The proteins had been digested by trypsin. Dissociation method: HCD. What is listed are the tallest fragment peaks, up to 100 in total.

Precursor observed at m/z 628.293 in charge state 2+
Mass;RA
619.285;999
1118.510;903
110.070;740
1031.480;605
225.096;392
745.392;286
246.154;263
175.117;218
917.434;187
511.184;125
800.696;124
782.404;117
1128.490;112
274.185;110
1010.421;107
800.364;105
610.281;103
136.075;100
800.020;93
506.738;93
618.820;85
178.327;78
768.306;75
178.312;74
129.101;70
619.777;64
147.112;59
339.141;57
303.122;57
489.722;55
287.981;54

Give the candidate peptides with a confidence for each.
HSNGDAWLEAR (high)

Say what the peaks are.
110.07 imm. H; 175.12 y1; 225.10 b2; 246.15 y2; 339.14 b3; 511.18 b5; 619.29 prec-18^2; 619.78 prec-17^2; 745.39 y6; 917.43 y8; 1010.42 b9; 1031.48 y9; 1118.51 y10

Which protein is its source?
Iron-sulfur cluster biogenesis chaperone, mitochondrial (RHTO0S_10e00210g, A0A061B5K6, Rhodotorula toruloides), residues 127 to 137; the same sequence is also encoded elsewhere (other genes: 2).